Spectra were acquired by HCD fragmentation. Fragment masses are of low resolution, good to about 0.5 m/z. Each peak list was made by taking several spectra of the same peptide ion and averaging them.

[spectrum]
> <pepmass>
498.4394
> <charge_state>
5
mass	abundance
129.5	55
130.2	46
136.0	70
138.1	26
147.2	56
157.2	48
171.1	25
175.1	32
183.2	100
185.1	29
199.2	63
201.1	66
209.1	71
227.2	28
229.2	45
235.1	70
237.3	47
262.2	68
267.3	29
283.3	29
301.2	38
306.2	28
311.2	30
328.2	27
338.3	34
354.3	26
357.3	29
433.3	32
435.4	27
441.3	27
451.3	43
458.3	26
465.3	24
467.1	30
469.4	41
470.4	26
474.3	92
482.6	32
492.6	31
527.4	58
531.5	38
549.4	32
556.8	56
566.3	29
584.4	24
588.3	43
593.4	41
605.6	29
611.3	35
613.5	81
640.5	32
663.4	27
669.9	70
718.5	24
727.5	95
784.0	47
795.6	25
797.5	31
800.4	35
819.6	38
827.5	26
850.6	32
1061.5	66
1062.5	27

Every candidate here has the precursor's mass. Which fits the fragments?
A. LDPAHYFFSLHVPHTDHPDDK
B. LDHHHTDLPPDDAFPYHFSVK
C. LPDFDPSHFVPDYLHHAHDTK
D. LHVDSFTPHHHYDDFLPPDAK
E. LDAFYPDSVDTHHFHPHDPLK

Chosen: A (LDPAHYFFSLHVPHTDHPDDK). The b and y ions that match come to 16 for A, 9 for B, 6 for C, 9 for D and 7 for E.

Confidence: 99%
Matched peaks: 136.0: imm Y, 147.2: y1+, 201.1: a2+, 229.2: b2+, 262.2: y2+, 306.2: y5++, 433.3: y11+++, 474.3: y4+, 611.3: y5+, 827.5: y7+, 1061.5: y9+, 1062.5: y9+ 13C